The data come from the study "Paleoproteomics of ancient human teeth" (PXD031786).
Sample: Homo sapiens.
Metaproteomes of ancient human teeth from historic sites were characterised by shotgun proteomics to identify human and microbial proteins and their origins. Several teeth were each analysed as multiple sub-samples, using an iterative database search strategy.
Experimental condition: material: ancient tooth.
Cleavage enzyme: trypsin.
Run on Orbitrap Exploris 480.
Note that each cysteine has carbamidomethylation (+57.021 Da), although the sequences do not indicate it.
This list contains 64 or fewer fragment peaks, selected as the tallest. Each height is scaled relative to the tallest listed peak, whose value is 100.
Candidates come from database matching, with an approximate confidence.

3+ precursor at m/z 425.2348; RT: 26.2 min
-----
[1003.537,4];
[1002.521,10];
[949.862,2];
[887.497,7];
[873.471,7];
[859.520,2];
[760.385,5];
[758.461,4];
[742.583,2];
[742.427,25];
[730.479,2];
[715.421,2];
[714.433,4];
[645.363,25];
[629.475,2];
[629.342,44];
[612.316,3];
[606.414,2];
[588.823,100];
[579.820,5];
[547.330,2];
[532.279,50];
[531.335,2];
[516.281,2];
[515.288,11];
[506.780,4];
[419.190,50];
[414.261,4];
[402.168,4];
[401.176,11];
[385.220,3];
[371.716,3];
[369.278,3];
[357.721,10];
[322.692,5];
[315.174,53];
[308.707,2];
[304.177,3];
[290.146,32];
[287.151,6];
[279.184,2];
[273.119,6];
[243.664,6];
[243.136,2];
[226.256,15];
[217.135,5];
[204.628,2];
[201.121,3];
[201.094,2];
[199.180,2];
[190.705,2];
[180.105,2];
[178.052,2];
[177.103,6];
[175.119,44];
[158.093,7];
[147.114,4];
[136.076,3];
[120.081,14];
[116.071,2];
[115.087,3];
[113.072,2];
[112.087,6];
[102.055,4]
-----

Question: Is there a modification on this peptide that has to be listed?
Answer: The answer is no.

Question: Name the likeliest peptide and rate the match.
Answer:
1. PFRLDLLEDR (confidence 0.99)

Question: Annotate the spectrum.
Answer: immonium E at 102.055; immonium R-NH3 at 112.087; immonium F at 120.081; y1-NH3 at 158.093; y1 at 175.119; y3-H2O++ at 201.094; b3++ at 201.121; a2 at 217.135; internal LE at 243.136; y2-NH3 at 273.119; y2 at 290.146; internal FR at 304.177; b5++ at 315.174; b6++ at 371.716; internal RLD at 385.220; y3-H2O at 401.176; y3 at 419.190; y8-NH3++ at 506.780; y8++ at 515.288; y4 at 532.279; y9-H2O++ at 579.820; y9++ at 588.823; b5-NH3 at 612.316; b5 at 629.342; y5 at 645.363; a6 at 714.433; b6 at 742.427; y6 at 760.385; y7 at 873.471

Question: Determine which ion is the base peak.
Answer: The ion at m/z 588.823 is y9++, corresponding to the last 9 residues (FRLDLLEDR), charge 2+.

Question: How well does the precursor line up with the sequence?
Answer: Taking 425.2348 as the calculated m/z, the error equals -0.1 ppm.

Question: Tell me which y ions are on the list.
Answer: y1, y2, y3, y4, y5, y6, y7, y8 and y9.

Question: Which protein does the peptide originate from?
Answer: Neutral alpha-glucosidase AB (GANAB, Q14697), residues 155 to 164.